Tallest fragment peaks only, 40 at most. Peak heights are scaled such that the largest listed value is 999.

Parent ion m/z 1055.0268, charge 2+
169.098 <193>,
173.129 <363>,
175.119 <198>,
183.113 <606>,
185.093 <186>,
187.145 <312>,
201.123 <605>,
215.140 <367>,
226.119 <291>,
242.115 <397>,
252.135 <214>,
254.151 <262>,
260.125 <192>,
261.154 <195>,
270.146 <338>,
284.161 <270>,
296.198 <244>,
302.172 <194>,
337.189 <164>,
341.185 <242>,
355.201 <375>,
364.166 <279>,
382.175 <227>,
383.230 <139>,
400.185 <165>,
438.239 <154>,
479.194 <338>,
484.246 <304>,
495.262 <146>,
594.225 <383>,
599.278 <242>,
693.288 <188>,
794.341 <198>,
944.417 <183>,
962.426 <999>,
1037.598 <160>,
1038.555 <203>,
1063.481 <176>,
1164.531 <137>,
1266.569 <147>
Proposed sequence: VTLSATGTITTTPATVDDCNK [very high, 99%]
Mass error: +3.9 ppm
Intensity explained: 68%
Cleavages seen: 10 of 20
Ion assignments:
* 169.098 = internal PA
* 173.129 = a2
* 183.113 = b2-H2O
* 187.145 = internal TL-CO
* 201.123 = b2
* 215.140 = internal TL
* 242.115 = internal SAT-H2O
* 252.135 = internal TPA-H2O
* 260.125 = internal SAT
* 261.154 = y2
* 270.146 = internal TPA
* 284.161 = internal TLS-H2O
* 296.198 = b3-H2O
* 302.172 = internal TLS
* 364.166 = y3
* 383.230 = b4-H2O
* 479.194 = y4
* 594.225 = y5
* 693.288 = y6
* 794.341 = y7
* 944.417 = y9-H2O
* 962.426 = y9
* 1063.481 = y10
* 1164.531 = y11

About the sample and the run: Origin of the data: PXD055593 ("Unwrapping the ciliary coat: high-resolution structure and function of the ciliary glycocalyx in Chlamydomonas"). The biological source of the sample is Chlamydomonas reinhardtii. Sample conditions: strain: M32; genotype: wild type; material: isolated cilia. The peptides result from digestion with trypsin. Fragmentation: HCD; instrument: Q Exactive HF.